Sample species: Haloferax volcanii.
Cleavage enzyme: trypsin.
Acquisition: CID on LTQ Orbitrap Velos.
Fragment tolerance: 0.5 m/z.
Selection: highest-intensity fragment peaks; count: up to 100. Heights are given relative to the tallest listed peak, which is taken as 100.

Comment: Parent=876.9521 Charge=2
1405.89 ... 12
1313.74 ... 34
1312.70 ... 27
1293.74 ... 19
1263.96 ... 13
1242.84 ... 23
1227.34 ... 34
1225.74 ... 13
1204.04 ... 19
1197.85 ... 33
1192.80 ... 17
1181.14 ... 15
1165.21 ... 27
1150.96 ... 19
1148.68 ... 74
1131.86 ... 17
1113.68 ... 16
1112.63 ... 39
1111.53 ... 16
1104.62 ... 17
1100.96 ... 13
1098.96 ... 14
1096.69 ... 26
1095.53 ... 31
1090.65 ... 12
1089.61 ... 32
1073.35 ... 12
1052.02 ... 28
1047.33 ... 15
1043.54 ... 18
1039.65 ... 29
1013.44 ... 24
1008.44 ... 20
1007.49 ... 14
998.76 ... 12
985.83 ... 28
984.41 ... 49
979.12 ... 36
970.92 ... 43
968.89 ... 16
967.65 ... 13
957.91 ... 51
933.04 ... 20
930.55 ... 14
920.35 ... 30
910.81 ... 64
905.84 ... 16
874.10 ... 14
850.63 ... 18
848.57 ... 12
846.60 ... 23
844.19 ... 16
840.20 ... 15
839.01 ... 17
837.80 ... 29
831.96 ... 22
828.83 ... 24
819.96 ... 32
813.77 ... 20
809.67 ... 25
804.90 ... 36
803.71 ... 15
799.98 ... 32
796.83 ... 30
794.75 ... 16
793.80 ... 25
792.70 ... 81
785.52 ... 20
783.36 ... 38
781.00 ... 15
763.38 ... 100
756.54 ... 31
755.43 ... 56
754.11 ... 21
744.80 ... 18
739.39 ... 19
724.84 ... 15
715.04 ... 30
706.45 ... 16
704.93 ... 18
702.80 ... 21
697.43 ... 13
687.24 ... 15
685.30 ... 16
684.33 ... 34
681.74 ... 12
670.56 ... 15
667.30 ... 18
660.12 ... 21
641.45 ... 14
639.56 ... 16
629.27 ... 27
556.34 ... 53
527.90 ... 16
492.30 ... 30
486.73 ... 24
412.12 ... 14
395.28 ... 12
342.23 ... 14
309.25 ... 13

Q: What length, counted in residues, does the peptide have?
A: Peptide length = 15 residues.

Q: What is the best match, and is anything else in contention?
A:
* EVLVSLQQTAQYAM(+15.99)R	very high, 99%

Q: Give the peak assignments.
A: y4 at 556.34 | y5 at 684.33 | y6 at 755.43 | y8 at 984.41 | y9 at 1112.63 | y10 at 1225.74 | y11 at 1312.70 | y12++ at 706.45 | b3 at 342.23 | b6 at 641.45 | b9 at 998.76 | b11 at 1197.85 | y5 isotope at 685.30 | y6 isotope at 756.54 | y9 isotope at 1113.68

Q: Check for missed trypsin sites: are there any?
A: No site was missed.

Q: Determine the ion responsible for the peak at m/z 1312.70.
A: The ion observed at m/z 1312.70 is y11. It represents the last 11 residues (SLQQTAQYAMR), charge 1+.